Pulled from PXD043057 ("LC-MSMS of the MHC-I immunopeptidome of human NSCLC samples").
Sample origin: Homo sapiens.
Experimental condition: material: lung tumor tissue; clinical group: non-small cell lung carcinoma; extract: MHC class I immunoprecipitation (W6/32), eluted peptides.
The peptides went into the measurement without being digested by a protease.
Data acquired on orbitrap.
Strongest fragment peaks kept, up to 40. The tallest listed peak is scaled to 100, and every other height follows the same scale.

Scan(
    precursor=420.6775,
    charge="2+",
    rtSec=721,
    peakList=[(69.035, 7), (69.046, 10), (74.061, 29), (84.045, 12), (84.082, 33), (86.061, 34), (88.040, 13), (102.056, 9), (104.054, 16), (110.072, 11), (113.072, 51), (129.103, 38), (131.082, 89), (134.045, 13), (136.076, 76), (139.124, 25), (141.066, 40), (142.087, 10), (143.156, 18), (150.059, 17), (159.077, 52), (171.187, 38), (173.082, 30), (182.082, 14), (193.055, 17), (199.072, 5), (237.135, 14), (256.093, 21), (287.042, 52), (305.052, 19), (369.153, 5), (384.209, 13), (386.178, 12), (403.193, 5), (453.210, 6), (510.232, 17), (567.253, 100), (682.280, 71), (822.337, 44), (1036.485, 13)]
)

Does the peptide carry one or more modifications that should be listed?
Modifications to report: none.

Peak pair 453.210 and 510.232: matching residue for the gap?
Delta = 57.022; match: glycine (G) (residue mass 57.021).

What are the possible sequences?
GTDGGRYD
Match confidence: 99%

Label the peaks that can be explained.
74.061 is imm T | 88.040 is imm D | 131.082 is a(2) | 134.045 is y(1) | 136.076 is imm Y | 141.066 is b(2)-H2O | 159.077 is b(2) | 256.093 is b(3)-H2O | 386.178 is int DGGR | 453.210 is y(3) | 510.232 is y(4) | 567.253 is y(5) | 682.280 is y(6)

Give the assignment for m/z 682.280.
m/z 682.280 corresponds to y(6), i.e. the last 6 residues (DGGRYD), charge 1+.

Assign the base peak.
The ion y(5) gives the peak at m/z 567.253; it corresponds to the last 5 residues (GGRYD), charge 1+.